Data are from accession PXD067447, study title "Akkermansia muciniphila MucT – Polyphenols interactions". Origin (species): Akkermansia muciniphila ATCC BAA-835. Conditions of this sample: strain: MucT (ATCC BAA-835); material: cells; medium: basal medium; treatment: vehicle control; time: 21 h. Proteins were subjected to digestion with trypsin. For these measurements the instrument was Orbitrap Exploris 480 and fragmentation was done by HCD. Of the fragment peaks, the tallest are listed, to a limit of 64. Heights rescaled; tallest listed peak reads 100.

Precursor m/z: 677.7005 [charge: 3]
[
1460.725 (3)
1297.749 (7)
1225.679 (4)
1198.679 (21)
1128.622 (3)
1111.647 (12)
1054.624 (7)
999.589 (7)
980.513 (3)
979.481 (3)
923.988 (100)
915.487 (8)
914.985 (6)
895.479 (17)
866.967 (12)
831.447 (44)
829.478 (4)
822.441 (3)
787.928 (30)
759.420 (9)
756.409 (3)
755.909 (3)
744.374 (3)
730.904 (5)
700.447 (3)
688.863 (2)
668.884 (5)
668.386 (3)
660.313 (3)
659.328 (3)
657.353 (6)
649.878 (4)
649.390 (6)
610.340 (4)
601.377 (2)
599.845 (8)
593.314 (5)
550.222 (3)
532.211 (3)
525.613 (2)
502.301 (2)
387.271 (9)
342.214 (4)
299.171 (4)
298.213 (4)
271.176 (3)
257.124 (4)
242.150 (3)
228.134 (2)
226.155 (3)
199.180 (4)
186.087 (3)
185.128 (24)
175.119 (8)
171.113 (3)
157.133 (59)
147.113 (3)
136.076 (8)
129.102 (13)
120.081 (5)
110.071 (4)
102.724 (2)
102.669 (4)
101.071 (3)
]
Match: ALGGASGGYVSGPKEVVDVLR
ID confidence: 0.99
Modifications: none
Chemical formula: C89H147N25O29
Calculated mass: 2030.0797 Da
Cleavages seen: 15 of 20
Source protein: 2-amino-3-ketobutyrate coenzyme A ligase (kbl, B2ULD3)
Protein positions: 246-266
Residues whose order the peaks leave open: A1-L2, P13-K14, E15-V17, V19-L20
Labelled peaks:
[
1460.725 (3) <?>
1297.749 (7) <y12>
1225.679 (4) <?>
1198.679 (21) <y11>
1128.622 (3) <?>
1111.647 (12) <y10>
1054.624 (7) <y9>
999.589 (7) <?>
980.513 (3) <?>
979.481 (3) <?>
923.988 (100) <y19²⁺>
915.487 (8) <y19-H2O²⁺ M+1>
914.985 (6) <y19-H2O²⁺>
895.479 (17) <y18²⁺>
866.967 (12) <y17²⁺>
831.447 (44) <y16²⁺>
829.478 (4) <y7>
822.441 (3) <y16-H2O²⁺>
787.928 (30) <y15²⁺>
759.420 (9) <y14²⁺>
756.409 (3) <?>
755.909 (3) <?>
744.374 (3) <?>
730.904 (5) <y13²⁺>
700.447 (3) <?>
688.863 (2) <?>
668.884 (5) <?>
668.386 (3) <?>
660.313 (3) <?>
659.328 (3) <?>
657.353 (6) <?>
649.878 (4) <?>
649.390 (6) <?>
610.340 (4) <?>
601.377 (2) <?>
599.845 (8) <y11²⁺>
593.314 (5) <?>
550.222 (3) <?>
532.211 (3) <?>
525.613 (2) <?>
502.301 (2) <y4>
387.271 (9) <y3>
342.214 (4) <?>
299.171 (4) <b4>
298.213 (4) <?>
271.176 (3) <y2-NH3>
257.124 (4) <?>
242.150 (3) <b3>
228.134 (2) <internal-LGG>
226.155 (3) <internal-PK>
199.180 (4) <?>
186.087 (3) <internal-GGA>
185.128 (24) <b2>
175.119 (8) <y1>
171.113 (3) <internal-LG>
157.133 (59) <a2>
147.113 (3) <?>
136.076 (8) <Imm-Y>
129.102 (13) <?>
120.081 (5) <?>
110.071 (4) <?>
102.724 (2) <?>
102.669 (4) <?>
101.071 (3) <?>
]